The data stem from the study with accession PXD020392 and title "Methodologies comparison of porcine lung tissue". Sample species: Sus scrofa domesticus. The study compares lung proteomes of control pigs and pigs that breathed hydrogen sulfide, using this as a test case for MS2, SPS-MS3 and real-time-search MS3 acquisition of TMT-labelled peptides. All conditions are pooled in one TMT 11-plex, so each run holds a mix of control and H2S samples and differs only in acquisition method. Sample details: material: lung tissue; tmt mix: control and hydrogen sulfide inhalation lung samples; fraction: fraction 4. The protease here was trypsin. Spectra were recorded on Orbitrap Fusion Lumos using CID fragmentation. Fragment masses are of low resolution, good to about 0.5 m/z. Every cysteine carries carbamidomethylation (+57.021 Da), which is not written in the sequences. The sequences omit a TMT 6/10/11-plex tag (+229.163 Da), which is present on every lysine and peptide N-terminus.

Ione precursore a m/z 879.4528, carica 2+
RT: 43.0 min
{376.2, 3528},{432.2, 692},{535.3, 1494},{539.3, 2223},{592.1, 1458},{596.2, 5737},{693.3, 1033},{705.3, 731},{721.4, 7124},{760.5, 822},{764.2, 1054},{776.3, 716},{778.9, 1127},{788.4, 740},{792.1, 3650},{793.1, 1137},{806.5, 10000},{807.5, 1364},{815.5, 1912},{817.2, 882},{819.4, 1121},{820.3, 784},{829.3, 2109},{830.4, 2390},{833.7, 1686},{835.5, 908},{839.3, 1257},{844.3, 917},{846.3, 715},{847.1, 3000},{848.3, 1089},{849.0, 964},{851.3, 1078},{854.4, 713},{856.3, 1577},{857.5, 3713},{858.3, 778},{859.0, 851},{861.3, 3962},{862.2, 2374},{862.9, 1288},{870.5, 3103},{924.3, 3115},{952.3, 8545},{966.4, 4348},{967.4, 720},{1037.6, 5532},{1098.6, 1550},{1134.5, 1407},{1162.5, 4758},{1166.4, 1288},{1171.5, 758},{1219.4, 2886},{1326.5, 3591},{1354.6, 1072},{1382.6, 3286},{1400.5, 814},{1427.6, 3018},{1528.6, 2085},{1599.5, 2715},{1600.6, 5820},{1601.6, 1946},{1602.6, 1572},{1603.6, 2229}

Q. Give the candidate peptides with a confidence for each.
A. TTCEACPLGYK
Certainty: 99%

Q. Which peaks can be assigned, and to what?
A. y5 806.5; b6 952.3; b4 721.4; y3 596.2; y7 1037.6; b8 1162.5; y6 966.4; y9 1326.5; y1 376.2; b10 1382.6; precursor-H2O^2 870.5; y10 1427.6; b9 1219.4; y2 539.3; b3 592.1; a8 1134.5; y5 M+1 807.5; a10 1354.6; a4 693.3; y5-H2O 788.4; y10-H2O^2 705.3; y6 M+1 967.4; b2 432.2

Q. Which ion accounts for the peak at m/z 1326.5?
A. mz=1326.5; ion=y9; description=the last 9 residues (CEACPLGYK), charge 1+